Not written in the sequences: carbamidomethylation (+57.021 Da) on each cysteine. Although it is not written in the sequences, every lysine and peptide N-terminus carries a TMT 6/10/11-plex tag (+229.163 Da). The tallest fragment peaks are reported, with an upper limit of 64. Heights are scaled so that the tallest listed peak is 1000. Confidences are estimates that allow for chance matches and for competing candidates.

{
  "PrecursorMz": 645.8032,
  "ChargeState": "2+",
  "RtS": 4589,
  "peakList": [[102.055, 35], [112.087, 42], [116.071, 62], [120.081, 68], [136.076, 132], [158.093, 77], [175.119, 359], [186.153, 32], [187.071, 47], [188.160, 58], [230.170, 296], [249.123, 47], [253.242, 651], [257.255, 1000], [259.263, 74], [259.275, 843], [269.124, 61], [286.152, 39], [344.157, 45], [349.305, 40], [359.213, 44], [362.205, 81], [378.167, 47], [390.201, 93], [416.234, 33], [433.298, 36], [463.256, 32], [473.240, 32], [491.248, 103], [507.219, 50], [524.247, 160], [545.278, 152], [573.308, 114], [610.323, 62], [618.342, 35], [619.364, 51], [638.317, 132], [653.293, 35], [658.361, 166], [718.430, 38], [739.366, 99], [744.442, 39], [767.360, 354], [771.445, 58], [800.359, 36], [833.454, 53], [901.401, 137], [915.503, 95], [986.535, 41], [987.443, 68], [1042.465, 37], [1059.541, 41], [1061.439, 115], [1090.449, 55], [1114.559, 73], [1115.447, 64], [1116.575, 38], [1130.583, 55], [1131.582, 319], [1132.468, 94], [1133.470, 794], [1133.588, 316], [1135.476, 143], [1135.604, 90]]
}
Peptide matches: {"CTFEYGER": "99%"}
Mods: only the fixed ones
Calculated mass: 1289.5913 Da
Precursor mass error: +0.4 ppm
Share of listed intensity explained: 30%
Bonds covered: 6 of 7
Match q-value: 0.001
Precursor neutral mass: 1289.592 Da
Stretches of unproven order: Y5-G6
Ion assignments:
175.12  y1
524.25  y4
653.29  y5
800.36  y6
901.40  y7
390.20  b1
491.25  b2
638.32  b3
767.36  b4
987.44  b6
158.09  y1-NH3
286.15  y2-H2O
344.16  y3-NH3
507.22  y4-NH3
473.24  b2-H2O
362.21  a1
463.26  a2
610.32  a3
739.37  a4
378.17  internal TFE
102.06  immonium E
112.09  immonium R-NH3
120.08  immonium F
136.08  immonium Y
230.17  intact tag

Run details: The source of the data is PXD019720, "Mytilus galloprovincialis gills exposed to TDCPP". Sample: Mytilus galloprovincialis. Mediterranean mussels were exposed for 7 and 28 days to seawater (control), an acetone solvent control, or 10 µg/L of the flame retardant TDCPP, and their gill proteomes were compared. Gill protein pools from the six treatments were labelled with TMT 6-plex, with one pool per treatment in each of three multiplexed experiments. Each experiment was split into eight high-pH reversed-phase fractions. Recorded for this sample: run type: fraction series; material: gills; mixed conditions: control, solvent control (acetone) and TDCPP 10 µg/L at 7 and 28 days; extract: high pH reversed-phase peptide fraction; fraction: fraction 2. The digest was prepared with trypsin. Tandem mass spectra were obtained on LTQ Orbitrap Elite.